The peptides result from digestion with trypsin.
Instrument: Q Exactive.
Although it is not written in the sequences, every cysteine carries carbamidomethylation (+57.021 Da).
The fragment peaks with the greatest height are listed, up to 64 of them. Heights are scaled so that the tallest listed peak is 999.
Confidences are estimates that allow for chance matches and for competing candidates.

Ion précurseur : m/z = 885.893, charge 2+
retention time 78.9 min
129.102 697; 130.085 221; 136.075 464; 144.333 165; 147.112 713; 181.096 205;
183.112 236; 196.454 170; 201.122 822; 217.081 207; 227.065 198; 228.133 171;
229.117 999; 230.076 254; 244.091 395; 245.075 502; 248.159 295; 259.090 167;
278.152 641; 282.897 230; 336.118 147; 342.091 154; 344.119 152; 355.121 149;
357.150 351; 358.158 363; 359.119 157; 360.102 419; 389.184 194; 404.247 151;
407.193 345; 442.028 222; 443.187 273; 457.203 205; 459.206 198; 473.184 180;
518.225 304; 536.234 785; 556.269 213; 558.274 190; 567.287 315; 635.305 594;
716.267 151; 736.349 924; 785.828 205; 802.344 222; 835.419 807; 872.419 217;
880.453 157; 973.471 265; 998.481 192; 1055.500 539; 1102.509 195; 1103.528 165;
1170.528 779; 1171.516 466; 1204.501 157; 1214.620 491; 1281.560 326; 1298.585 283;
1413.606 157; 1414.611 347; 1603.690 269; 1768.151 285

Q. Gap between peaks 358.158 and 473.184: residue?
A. The match is aspartate (D): gap 115.026, residue mass 115.027.

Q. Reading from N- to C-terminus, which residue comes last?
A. Lysine (K)

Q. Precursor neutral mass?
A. That works out to 1769.771 Da: (m/z − 1.00728) × 2.

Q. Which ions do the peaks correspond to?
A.
229.117: b2
736.349: y6
201.122: a2
835.419: y7
536.234: y4
1170.528: y10
147.112: y1
129.102: y1-H2O
278.152: y2
635.305: y5
1055.500: y9
245.075: int. DE
136.075: immonium Y
360.102: int. DED
244.091: int. DQ
358.158: b3
407.193: y3
1281.560: y11-NH3
518.225: y4-H2O
1298.585: y11
130.085: y1-NH3
217.081: int. DE-CO
227.065: int. DE-H2O
459.206: int. TVEE
389.184: y3-H2O
998.481: y8
473.184: b4
259.090: int. EE
1413.606: y12
359.119: int. DQD
342.091: int. DED-H2O
716.267: b6
336.118: int. DGY

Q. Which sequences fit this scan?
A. IDEDQDGYVTVEEMK (almost certain, 99%)
Probable second peptide in the scan: INDNVLQTAHEMGVTK (2+, m/z 885.45): b2 228.133, y2 248.159, y4 404.247, b4 457.203, b5 556.269, y8 872.419, y9 973.471, y11 1214.620